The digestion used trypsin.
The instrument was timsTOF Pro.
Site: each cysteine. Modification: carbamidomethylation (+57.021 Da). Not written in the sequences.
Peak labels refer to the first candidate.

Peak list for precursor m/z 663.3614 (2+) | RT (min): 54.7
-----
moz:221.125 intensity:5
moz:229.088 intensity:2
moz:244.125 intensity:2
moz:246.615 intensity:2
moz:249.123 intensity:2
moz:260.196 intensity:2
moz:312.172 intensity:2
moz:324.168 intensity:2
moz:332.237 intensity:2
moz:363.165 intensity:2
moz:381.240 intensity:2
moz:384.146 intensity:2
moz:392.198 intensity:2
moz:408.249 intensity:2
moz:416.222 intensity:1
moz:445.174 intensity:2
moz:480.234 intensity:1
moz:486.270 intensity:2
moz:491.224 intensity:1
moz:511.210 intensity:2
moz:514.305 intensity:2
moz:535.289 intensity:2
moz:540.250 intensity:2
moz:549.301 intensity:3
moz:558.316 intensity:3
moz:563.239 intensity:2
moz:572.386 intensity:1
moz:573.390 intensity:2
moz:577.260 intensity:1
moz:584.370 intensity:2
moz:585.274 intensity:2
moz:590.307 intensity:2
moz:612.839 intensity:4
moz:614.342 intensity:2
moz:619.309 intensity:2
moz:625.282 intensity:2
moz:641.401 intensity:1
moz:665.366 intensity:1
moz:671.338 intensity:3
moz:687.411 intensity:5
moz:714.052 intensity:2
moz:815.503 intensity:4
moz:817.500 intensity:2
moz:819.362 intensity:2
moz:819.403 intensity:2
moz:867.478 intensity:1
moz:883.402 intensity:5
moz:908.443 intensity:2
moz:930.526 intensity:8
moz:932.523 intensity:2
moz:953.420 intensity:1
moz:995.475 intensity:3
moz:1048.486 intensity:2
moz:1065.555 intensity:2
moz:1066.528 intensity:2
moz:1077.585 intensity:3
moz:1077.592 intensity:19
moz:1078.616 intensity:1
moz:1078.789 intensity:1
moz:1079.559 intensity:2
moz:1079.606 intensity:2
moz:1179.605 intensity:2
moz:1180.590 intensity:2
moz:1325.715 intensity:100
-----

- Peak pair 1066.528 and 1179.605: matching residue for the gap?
  The distance between the peaks is 113.077, which fits the residue mass of leucine or isoleucine (L/I), 113.084.

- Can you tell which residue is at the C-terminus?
  The residue is lysine (K).

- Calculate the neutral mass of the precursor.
  First m/z − 1.00728, then × 2: 1324.708 Da.

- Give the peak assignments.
  parent at 1325.715 | y10 at 1077.592 | y9 at 930.526 | a2 at 221.125 | y7 at 687.411 | y8 at 815.503 | y11^2+ at 612.839 | b9 at 995.475 | b10 at 1066.528 | y8^2+ at 408.249 | b11^2+ at 590.307 | b4 at 511.210 | b2 at 249.123 | y2 at 260.196 | b11 at 1179.605 | y6 at 572.386

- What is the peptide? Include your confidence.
  TFFDKDGAIAIK
Reliability: very high
Close rivals: none

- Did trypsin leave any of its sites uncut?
  Yes; the enzyme missed 1, after K5.